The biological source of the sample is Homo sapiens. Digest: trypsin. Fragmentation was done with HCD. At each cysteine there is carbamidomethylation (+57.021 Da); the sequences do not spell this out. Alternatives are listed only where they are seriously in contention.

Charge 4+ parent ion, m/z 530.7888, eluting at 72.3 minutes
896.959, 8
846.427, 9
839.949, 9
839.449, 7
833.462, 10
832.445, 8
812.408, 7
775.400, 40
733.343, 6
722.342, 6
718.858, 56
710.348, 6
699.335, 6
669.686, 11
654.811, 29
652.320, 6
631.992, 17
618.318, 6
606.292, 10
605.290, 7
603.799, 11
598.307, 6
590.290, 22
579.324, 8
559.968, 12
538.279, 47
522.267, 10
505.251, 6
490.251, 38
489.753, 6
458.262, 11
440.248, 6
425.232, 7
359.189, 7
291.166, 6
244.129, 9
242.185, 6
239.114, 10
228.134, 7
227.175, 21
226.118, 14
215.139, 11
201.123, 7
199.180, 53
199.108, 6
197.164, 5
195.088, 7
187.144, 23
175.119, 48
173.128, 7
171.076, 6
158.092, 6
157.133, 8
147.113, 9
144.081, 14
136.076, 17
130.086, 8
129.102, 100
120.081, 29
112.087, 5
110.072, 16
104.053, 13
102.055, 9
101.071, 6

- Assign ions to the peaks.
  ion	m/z
y1 +R	175.119
y4 +FAE	522.267
y6 +AE	722.342
y8(2+) +TR	490.251
y10(2+) +AE	590.290
y11(2+) +E	654.811
y12(2+) +K	718.858
y13(2+) +L	775.400
y14(2+) +K	839.449
y14(3+)	559.968
y15(2+) +D	896.959
y15(3+)	598.307
y16(3+) +T	631.992
y17(3+) +L	669.686
b2 +IL	227.175
y1-17	158.092
y12-17(2+)	710.348
a2	199.180
int(LT-28)	187.144
int(LT)	215.139
int(KL)	242.185
int(DK)	244.129
int(LTDK)	458.262
imm E	102.055
imm R-17	112.087
imm F	120.081
y14(2+) 13C	839.949

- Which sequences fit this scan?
  ILTDKLKEAETRAEFAER
Confidence in the match: 0.99

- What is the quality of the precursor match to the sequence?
  From the calculated m/z, 530.7891, an error of -0.6 ppm follows.